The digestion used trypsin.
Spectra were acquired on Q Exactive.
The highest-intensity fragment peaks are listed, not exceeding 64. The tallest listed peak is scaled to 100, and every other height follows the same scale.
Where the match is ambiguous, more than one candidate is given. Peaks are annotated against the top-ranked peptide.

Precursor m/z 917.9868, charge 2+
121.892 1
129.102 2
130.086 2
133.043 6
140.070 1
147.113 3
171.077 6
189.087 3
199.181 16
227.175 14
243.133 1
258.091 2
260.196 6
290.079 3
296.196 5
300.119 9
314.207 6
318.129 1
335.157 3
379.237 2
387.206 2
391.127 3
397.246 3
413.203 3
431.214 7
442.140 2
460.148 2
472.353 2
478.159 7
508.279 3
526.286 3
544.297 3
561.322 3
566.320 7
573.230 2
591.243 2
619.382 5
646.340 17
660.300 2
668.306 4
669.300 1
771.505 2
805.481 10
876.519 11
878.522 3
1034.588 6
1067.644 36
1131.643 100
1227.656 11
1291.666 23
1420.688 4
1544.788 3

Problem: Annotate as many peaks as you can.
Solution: 129.102 (y1-H2O), 130.086 (y1-NH3), 133.043 (imm. C(cam)), 147.113 (y1), 171.077 (internal ST-H2O), 189.087 (internal ST), 199.181 (a2), 227.175 (b2), 258.091 (internal C(+57.02)P), 260.196 (y2), 290.079 (internal EC(+57.02)), 296.196 (b3-H2O), 300.119 (internal STE-H2O), 314.207 (b3), 318.129 (internal STE), 391.127 (internal TEC(+57.02)), 397.246 (b4-H2O), 431.214 (internal LSTE), 472.353 (y4), 478.159 (internal STEC(+57.02)), 526.286 (b5-H2O), 544.297 (b5), 566.320 (y11(2+)), 619.382 (y5), 646.340 (y12(2+)), 805.481 (y7), 876.519 (y8), 1034.588 (y10), 1067.644 (y11-CH4SO), 1131.643 (y11), 1291.666 (y12), 1544.788 (y15-CH4SO)

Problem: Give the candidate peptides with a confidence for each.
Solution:
* LLSTEC(+57.02)PSAASVM(+15.99)LVLK: confident

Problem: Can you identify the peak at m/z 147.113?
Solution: For m/z 147.113, the assignment is y1: the last residue (K), charge 1+.

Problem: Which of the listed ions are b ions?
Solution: b2, b3 and b5.

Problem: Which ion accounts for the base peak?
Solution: The peak at m/z 1131.643 is y11: the last 11 residues (PSAASVMLVLK), charge 1+.